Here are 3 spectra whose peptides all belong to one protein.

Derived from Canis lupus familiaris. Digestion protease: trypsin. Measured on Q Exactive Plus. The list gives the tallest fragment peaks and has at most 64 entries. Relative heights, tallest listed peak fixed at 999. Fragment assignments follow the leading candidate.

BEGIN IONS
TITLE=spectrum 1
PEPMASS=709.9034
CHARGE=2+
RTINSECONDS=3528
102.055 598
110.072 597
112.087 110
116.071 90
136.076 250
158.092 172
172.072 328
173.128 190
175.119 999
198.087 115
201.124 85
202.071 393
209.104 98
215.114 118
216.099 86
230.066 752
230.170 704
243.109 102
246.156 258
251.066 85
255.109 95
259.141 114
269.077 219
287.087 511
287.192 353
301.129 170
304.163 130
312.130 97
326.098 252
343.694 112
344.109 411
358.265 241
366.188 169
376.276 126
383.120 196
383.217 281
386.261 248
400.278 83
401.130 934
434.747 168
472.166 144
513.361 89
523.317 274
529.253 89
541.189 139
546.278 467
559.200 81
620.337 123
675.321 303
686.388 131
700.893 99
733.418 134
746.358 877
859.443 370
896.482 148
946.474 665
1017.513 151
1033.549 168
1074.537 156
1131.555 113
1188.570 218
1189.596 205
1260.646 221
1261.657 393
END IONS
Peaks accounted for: y1 +R = 175.12 | y6 = 620.34 | y7 +I = 733.42 | y8 +Y = 896.48 | y9 +H = 1033.55 | b1 +[TMT6plex]-G = 287.19 | b2 +V = 386.26 | b3 +H = 523.32 | b4 +Y = 686.39 | y1-NH3 = 158.09 | y2-NH3 = 259.14 | b6-H2O 2+ = 434.75 | a2 = 358.27 | precursor-H2O 2+ = 700.89 | Imm-H = 110.07 | Imm-R-NH3 = 112.09 | Imm-Y = 136.08 | whole tag = 230.17
Matches:
#1 [TMT6plex]-GVHYISVSATR (99%)

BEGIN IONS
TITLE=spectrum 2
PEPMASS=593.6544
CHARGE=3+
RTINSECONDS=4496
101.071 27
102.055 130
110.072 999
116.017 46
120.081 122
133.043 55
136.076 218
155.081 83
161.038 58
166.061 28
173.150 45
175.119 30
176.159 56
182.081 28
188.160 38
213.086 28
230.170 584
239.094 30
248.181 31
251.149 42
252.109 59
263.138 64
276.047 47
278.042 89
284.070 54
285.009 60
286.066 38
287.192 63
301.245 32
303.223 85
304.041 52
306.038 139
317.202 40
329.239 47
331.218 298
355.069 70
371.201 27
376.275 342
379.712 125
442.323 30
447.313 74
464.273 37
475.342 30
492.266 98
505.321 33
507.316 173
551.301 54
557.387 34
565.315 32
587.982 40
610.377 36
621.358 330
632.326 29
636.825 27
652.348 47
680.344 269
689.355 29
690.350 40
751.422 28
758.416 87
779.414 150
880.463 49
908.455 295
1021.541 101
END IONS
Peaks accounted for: y1 +K[TMT6plex] = 376.28 | y2 +M = 507.32 | y3 +N = 621.36 | y4 +H = 758.42 | y4 2+ = 379.71 | b1 +[TMT6plex]-S = 317.20 | b2 +F = 464.27 | b3 +S = 551.30 | b4 +E = 680.34 | b5 +V = 779.41 | b6 +E = 908.46 | b7 +L = 1021.54 | b9 2+ +HN = 636.83 | y4-NH3 2+ = 371.20 | y6-NH3 2+ = 492.27 | a4 = 652.35 | a5 = 751.42 | a6 = 880.46 | precursor-NH3 3+ = 587.98 | int LH = 251.15 | int HN = 252.11 | Imm-E = 102.06 | Imm-H = 110.07 | Imm-F = 120.08 | whole tag = 230.17
Matches:
#1 [TMT6plex]-SFSEVELHNMK[TMT6plex] (99%)

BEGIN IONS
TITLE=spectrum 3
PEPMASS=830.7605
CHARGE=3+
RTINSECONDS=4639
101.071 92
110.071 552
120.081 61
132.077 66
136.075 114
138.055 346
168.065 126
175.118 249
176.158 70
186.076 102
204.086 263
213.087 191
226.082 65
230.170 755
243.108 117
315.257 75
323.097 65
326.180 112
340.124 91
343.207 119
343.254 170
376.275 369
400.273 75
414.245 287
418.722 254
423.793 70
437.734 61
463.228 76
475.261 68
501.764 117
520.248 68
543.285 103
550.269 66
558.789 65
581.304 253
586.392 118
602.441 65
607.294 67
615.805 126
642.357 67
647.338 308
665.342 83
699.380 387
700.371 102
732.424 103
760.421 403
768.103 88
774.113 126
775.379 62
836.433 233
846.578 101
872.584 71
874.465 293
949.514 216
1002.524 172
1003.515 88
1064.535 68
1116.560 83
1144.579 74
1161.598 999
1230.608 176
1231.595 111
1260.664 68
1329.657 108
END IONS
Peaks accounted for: y1 +R = 175.12 | y3 +PA = 343.21 | y4 +A = 414.25 | y5 +E = 543.29 | y6 +V = 642.36 | y7 +G = 699.38 | y8 +H = 836.43 | y8 2+ = 418.72 | y9 +I = 949.51 | y9 2+ = 475.26 | y10 +D = 1064.54 | y11 +P = 1161.60 | y11 2+ = 581.30 | y12 +V = 1260.66 | b1 +[TMT6plex]-L = 343.25 | b2 +G = 400.27 | b4 +C[Carbamidomethyl]S = 647.34 | b5 +L = 760.42 | b6 +N = 874.47 | b7 +Q = 1002.52 | b8 +N = 1116.56 | b9 +N = 1230.61 | b10 +V = 1329.66 | y3-NH3 = 326.18 | y11-NH3 = 1144.58 | a1 = 315.26 | a5 = 732.42 | int PD = 213.09 | int NQ = 243.11 | int PDIH = 463.23 | int PDIHG = 520.25 | Imm-Q = 101.07 | Imm-H = 110.07 | whole tag = 230.17
Matches:
#1 [TMT6plex]-LGC[Carbamidomethyl]SLNQNNVPDIHGVEAPAR (99%)

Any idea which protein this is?
Dystroglycan 1 (DAG1, Q9TSZ6).

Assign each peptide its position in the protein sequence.
GVHYISVSATR (124-134), SFSEVELHNMK (213-223), LGCSLNQNNVPDIHGVEAPAR (259-279).

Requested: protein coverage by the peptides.
5%, that is 43 of 892 residues.